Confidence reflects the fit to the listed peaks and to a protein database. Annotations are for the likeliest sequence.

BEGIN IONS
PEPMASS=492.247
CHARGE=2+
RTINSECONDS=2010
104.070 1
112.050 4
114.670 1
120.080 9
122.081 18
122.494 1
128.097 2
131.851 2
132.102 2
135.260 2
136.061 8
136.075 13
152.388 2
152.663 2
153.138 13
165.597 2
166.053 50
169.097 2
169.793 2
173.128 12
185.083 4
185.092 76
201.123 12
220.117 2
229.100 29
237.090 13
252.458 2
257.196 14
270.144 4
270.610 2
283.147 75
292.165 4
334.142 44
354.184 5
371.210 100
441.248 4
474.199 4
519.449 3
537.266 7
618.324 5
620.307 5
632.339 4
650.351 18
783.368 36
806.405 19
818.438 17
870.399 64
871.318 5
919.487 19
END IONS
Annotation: 870.399 (y8), 166.053 (y1), 334.142 (y3), 783.368 (y7), 806.405 (y8-CH4SO), 650.351 (b6), 818.438 (b8), 136.075 (immonium Y), 237.090 (y2), 173.128 (a2), 201.123 (b2), 620.307 (y6), 474.199 (y5-H2O), 270.144 (y3-CH4SO), 632.339 (b6-H2O)
Candidates, best first:
* ISYKGTPAM[+15.9949]: 0.99
Molecular formula: C43H70N10O14S
Theoretical neutral mass: 982.4794 Da
Explained intensity: 42%
Cleavages seen: 6 of 8
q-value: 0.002
Order not shown by the fragments: K4-T6

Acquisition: The sample was prepared from Homo sapiens. Experimental condition: strain: CD4.221 HLA-C*03:03 transfectant; material: B cell line cells; treatment: HIV-1 NL4-3 infection; extract: HLA class I-bound peptides (W6/32 immunoprecipitation). Sample preparation did not include digestion with a protease. Instrument: Orbitrap Fusion Lumos.